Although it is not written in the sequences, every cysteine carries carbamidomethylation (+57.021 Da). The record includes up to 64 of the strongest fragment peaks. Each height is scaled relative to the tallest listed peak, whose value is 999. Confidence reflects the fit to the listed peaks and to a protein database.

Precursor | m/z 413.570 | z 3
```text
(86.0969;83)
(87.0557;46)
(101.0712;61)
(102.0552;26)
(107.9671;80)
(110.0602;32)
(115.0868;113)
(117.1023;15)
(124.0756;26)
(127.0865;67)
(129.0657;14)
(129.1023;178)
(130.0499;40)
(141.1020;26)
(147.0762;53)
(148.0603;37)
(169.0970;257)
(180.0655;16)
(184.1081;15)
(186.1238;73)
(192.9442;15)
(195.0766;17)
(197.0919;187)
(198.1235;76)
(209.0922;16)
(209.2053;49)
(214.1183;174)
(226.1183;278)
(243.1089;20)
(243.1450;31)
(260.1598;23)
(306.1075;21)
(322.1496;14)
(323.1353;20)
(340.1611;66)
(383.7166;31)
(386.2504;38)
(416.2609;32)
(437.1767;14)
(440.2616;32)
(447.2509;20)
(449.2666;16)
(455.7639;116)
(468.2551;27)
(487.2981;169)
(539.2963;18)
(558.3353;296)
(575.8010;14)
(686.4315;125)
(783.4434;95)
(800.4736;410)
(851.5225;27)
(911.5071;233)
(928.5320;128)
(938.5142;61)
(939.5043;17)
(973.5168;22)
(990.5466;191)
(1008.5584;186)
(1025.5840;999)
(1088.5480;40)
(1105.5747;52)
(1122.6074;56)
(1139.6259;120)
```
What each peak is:
147.0762: y1 +Q
260.1598: y2 +L
416.2609: y3 +R
487.2981: y4 +A
558.3353: y5 +A
686.4315: y6 +K
800.4736: y7 +N
928.5320: y8 +Q
1025.5840: y9 +P
1139.6259: y10 +N
214.1183: b2 +VN
129.0657: y1-H2O
130.0499: y1-NH3
783.4434: y7-NH3
911.5071: y8-NH3
1008.5584: y9-NH3
1122.6074: y10-NH3
197.0919: b2-NH3
186.1238: a2
198.1235: int(PQ-CO)
226.1183: int(PQ)
243.1089: int(QN)
243.1450: int(NK)
340.1611: int(NPQ)
468.2551: int(PQNK)
539.2963: int(PQNKA)
86.0969: Imm-L/I
87.0557: Imm-N
101.0712: Imm-Q
Proposed sequence: VNPQNKAARLQ
Confidence: confident
Modified residues: none | Formula: C52H91N19O16 | Monoisotopic mass: 1237.6891 Da | Intensity explained: 70% | Observed mass: 1237.688 Da | Residues whose order the peaks leave open: none

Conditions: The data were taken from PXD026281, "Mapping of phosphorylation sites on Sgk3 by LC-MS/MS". This one is from Homo sapiens. Sample details: strain: HEK 293T cells (expression host); material: purified recombinant Sgk3 protein; extract: GluC digest. Protease used: Glu-C. The instrument in this experiment was Q Exactive. Fragment peaks have been charge-reduced to 1+ wherever their charge could be determined.